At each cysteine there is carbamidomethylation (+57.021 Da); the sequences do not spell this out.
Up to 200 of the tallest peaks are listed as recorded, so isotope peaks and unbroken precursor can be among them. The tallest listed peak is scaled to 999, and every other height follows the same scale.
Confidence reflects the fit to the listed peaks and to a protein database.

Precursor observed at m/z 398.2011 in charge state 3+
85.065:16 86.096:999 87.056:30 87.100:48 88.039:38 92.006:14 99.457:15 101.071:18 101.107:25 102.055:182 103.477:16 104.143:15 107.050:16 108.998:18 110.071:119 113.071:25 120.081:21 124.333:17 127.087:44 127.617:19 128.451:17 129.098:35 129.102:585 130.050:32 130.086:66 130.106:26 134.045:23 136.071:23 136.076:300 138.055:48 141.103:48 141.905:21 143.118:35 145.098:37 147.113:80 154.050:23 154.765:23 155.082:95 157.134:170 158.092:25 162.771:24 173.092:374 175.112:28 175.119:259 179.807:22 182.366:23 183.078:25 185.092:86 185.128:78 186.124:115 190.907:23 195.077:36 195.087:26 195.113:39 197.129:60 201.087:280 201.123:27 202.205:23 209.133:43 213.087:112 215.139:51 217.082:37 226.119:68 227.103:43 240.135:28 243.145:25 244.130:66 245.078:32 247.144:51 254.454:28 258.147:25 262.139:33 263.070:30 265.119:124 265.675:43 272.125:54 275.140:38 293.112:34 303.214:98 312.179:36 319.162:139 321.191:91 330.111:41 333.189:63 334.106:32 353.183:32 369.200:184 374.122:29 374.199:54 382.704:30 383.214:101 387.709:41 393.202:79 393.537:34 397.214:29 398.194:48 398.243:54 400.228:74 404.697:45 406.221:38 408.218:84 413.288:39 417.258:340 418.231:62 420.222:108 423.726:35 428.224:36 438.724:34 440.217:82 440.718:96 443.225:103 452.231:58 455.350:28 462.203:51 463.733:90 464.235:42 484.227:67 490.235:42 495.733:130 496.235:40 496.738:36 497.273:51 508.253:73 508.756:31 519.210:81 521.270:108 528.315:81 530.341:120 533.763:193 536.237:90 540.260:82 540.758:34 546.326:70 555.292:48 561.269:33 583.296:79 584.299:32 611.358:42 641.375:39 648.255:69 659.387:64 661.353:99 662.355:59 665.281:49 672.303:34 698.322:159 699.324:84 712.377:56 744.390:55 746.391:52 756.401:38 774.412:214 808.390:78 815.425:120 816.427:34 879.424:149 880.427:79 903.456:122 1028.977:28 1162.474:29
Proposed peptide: IAEAM(ox)DKVGKD
Probability: 99%
PTMs: oxidation on M5
Elemental formula: C49H85N13O19S
Monoisotopic mass: 1191.5805 Da
Precursor mass error: +0.8 ppm
Intensity explained: 31%
Residues whose order the peaks leave open: none
Ions assigned:
y(1)	134.045
y(2)	262.139
y(3)	319.162
y(4)	418.231
y(5)	546.326
y(6)	661.353
y(7)	808.390
y(7)²⁺	404.697
y(8)	879.424
y(8)²⁺	440.217
y(10)²⁺	540.260
b(2)	185.128
y(2)-H2O	244.130
y(5)-H2O	528.315
y(7)-CH4SO	744.390
y(8)-CH4SO	815.425
y(8)-CH4SO²⁺	408.218
y(9)-H2O²⁺	495.733
y(10)-CH4SO²⁺	508.253
b(10)-H2O²⁺	521.270
a(2)	157.134
internal AEA	272.125
internal AM(ox)D	334.106
internal KVGK	413.288
internal AM(ox)DK	462.203
internal M(ox)DKV	490.235
imm L/I	86.096
imm D	88.039
imm K	101.107
imm E	102.055
imm L/I isotope	87.100
y(9)-H2O²⁺ isotope	496.235
y(9)-H2O²⁺ 2nd isotope	496.738
y(10)-CH4SO²⁺ isotope	508.756
y(10)²⁺ isotope	540.758
y(6) isotope	662.355
y(8)-CH4SO isotope	816.427
y(8) isotope	880.427

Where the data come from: The biological material was derived from Borreliella burgdorferi. Sample conditions: run type: fraction series; strain: B31-5A4; extract: total proteome, high pH reversed-phase fractionation; fraction: fraction 8.